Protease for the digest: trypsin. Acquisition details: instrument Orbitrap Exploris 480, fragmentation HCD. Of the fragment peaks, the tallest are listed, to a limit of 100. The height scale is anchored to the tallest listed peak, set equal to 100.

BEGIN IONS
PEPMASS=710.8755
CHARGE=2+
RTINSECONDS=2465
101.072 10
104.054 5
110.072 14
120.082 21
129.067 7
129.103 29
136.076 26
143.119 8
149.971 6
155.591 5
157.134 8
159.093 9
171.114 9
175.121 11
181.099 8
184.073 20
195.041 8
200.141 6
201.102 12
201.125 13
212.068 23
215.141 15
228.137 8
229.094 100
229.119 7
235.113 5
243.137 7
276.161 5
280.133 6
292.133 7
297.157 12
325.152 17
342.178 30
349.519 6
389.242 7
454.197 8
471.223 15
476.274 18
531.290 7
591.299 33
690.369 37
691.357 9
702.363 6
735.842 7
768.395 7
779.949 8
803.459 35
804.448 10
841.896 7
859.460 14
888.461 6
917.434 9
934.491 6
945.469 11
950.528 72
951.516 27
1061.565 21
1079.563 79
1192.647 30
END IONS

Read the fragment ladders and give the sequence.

The precursor, m/z 710.8755 with charge state 2+, has neutral mass 1419.736 Da.

y ladder (C-terminus first), start = water + proton (19.018):
y2 276.161: +257.143 = a gap consistent with E + K, or R + T
y3 389.242: +113.081 = L/I
y4 476.274: +87.032 = S
y5 591.299: +115.025 = D
y6 690.369: +99.070 = V
y7 803.459: +113.090 = L/I
y8 950.528: +147.069 = F
y9 1079.563: +129.035 = E
y10 1192.647: +113.084 = L/I
End of the y ladder to MH+: 228.10 = a gap consistent with D + L/I, or E + V, or M + P, or N + N

The b ladder begins at 1.007 (a proton) and is read from the N-terminus:
b2 229.094: +228.087 = a gap consistent with M + P, or N + N
b3 342.178: +113.084 = L/I
b4 471.223: +129.045 = E
b? 945.469: +474.246 = a stretch of undetermined residues

What the steps support is {228.087}LEFLVDSL{257.143}; they leave the rest open. Mass does not tell L from I, so L stands for either.

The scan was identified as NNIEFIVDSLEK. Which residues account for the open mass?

NN weighs 228.086, for the gap of 228.087.
EK weighs 257.138, for the gap of 257.143.
Total: 1419.725 Da calculated, 1419.736 Da from the precursor.

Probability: 99%
Ions assigned:
120.082  imm F
129.103  y1-H2O+
200.141  int. NI-CO
201.102  a2+
201.125  int. SL
212.068  b2-NH3+
215.141  int. IE-CO
228.137  int. NI
229.094  b2+
243.137  int. IE
276.161  y2+
325.152  b3-NH3+
342.178  b3+
389.242  y3+
454.197  b4-NH3+
471.223  b4+
476.274  y4+
531.290  y9-H2O++
591.299  y5+
690.369  y6+
702.363  prec-NH3++
803.459  y7+
945.469  b8+
950.528  y8+
1061.565  y9-H2O+
1079.563  y9+
1192.647  y10+